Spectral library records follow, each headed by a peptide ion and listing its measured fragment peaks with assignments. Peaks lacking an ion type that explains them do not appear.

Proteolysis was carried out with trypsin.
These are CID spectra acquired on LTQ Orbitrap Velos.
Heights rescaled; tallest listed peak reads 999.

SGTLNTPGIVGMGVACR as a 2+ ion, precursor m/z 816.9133
341.181 29 b4-H2O
349.164 59 y3
455.223 40 b5-H2O
473.233 50 b5
505.255 125 y5
556.271 256 b6-H2O
557.260 148 b6-NH3
574.282 161 b6
628.814 72 y13-H2O++
636.294 31 y6
653.329 29 b7-H2O
693.314 336 y7
792.384 269 y8
823.430 43 b9-H2O
824.421 76 b9-NH3
841.439 60 b9
905.471 35 y9
922.497 124 b10-H2O
923.487 85 b10-NH3
940.509 107 b10
962.490 60 y10
1059.543 999 y11
1110.567 35 b12-H2O
1128.565 41 b12
1160.591 164 y12
1256.624 30 y13-H2O
1257.633 36 y13-H2O M+1
1274.637 86 y13
1284.666 36 b14
Confidence in the match: 0.99

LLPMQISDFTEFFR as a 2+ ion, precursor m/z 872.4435
357.159 17 int(PMQ)
469.257 30 y3
470.246 15 int(LPMQ)
583.330 16 b5
598.299 24 y4
696.411 61 b6
699.346 26 y5
750.352 19 y12-H2O++
750.849 26 y12-NH3++
759.359 999 y12++
783.443 14 b7
815.906 11 y13++
846.414 24 y6
898.476 11 b8
961.442 29 y7
1045.539 13 b9
1048.474 106 y8
1146.586 11 b10
1161.558 43 y9
1275.627 17 b11
1289.607 23 y10
1517.711 24 y12
Confidence in the match: 0.99

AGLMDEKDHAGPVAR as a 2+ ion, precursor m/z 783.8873
442.276 171 y4
470.208 57 b5-H2O
475.760 22 y9++
482.268 17 y5-NH3
488.217 98 b5
499.298 559 y5
531.277 132 y10-H2O++
540.281 192 y10++
570.334 376 y6
588.790 37 y11-H2O++
597.795 134 y11++
599.246 37 b6-H2O
617.256 85 b6
654.311 45 y12-H2O++
663.314 193 y12++
707.393 999 y7
710.854 26 y13-H2O++
719.858 105 y13++
727.339 28 b7-H2O
745.355 123 b7
748.369 56 y14++
774.881 195 prec-H2O++
804.407 29 y8-H2O
822.419 450 y8
842.369 203 b8-H2O
860.380 482 b8
932.505 25 y9-H2O
950.515 231 y9
969.444 21 a9
979.431 21 b9-H2O
997.441 177 b9
1050.466 53 b10-H2O
1061.554 33 y10-H2O
1068.475 283 b10
1079.559 269 y10
1125.496 111 b11
1194.584 121 y11
1321.618 40 b13
1325.615 22 y12
1392.660 91 b14
Confidence in the match: 0.99

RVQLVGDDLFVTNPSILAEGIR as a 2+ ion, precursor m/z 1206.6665
345.228 19 y3
579.358 19 b5-NH3
596.383 20 b5
653.409 37 b6
658.395 27 y6
751.407 196 b7-NH3
768.436 982 b7
865.449 28 b8-H2O
866.437 184 b8-NH3
883.463 999 b8
938.528 27 y9-NH3
955.555 179 y9
996.548 39 b9
1052.581 26 y10-NH3
1069.604 70 y10
1143.609 50 b10
1170.649 75 y11
1242.681 64 b11
1269.727 36 y12
1326.709 23 b12-NH3
1343.715 34 b12
1416.784 56 y13
1440.745 50 b13-NH3
1457.778 128 b13
1511.851 35 y14-H2O
1529.865 996 y14
1626.879 61 y15-H2O
1627.886 91 y15-NH3
1644.896 828 y15
1741.908 24 y16-H2O
1742.917 38 y16-NH3
1754.925 25 b16
1759.942 27 y16
1816.956 31 y17
1916.018 24 y18
Confidence in the match: 0.99

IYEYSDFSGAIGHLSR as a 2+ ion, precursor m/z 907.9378
375.235 104 y3
406.197 106 b3
456.176 62 int(YEY)
512.294 210 y4
569.315 999 y5
623.812 49 y12++
682.399 441 y6
705.344 325 y13++
753.431 121 y7
760.858 181 y14-H2O++
769.864 440 y14++
771.312 118 b6
810.458 505 y8
851.394 136 y15++
879.477 48 y9-H2O
897.490 558 y9
1005.421 45 b8
1044.559 509 y10
1115.463 64 b10-H2O
1133.476 174 b10
1159.587 253 y11
1246.605 463 y12
1409.673 149 y13
1440.640 119 b13
1553.726 137 b14
1640.750 51 b15
Confidence in the match: 0.99